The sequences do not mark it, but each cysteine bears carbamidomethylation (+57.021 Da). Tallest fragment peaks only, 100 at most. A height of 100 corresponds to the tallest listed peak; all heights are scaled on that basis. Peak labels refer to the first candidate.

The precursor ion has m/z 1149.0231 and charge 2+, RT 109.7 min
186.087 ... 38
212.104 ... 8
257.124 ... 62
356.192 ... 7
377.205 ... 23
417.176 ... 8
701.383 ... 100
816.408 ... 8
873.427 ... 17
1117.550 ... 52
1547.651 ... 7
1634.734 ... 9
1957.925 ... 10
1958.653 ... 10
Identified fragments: 377.205 (y3 +TEK), 701.383 (y6 +PNL), 816.408 (y7 +D), 873.427 (y8 +G), 1117.550 (y10 +PF), 1634.734 (y15), 186.087 (b2 +AN), 257.124 (b3 +A), 356.192 (b4 +V), 212.104 (NP internal), 417.176 (PFGD internal)
Candidate peptides:
1) ANAVSGYSNDSNPFGDPNLTEK [90%]
Theoretical neutral mass: 2296.0244 Da; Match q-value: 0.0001; Residues the ladder does not order: A1-N2, S5-Y7, S8-N12, P13-F14, P17-L19, T20-K22

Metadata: Proteins were digested with trypsin. MS/MS acquired on Q Exactive.